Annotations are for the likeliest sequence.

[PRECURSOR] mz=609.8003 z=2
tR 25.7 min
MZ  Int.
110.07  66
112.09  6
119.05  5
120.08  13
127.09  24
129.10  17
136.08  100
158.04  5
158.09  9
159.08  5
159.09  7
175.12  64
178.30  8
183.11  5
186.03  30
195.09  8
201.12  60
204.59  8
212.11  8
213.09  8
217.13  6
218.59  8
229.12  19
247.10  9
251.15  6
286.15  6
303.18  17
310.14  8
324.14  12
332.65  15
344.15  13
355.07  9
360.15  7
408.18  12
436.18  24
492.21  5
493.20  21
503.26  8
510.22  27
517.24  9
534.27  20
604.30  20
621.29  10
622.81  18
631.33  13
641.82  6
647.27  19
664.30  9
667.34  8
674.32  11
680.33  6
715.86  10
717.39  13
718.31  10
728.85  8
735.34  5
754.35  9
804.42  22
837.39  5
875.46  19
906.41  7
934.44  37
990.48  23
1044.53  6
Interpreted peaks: 175.12 (y1+), 201.12 (a2+), 990.48 (y9+), 804.42 (y7+), 604.30 (y5+), 875.46 (y8+), 229.12 (b2+), 303.18 (y2+), 344.15 (b3+), 717.39 (y6+), 158.09 (y1-NH3+), 503.26 (y4+), 112.09 (imm R-NH3), 286.15 (y2-NH3+)
Peptide call: DLDASLTAEQR (near certain)
Modified residues: none | Chemical formula: C49H83N15O21 | Calculated monoisotopic mass: 1217.5888 Da | Precursor error: -2.3 ppm | Cleavages seen: 8 of 10 | Measured neutral mass: 1217.586 Da

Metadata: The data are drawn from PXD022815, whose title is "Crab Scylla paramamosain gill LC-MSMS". Origin (species): Scylla paramamosain. Cleaved with trypsin. Run on Orbitrap Fusion Lumos, fragmented with HCD.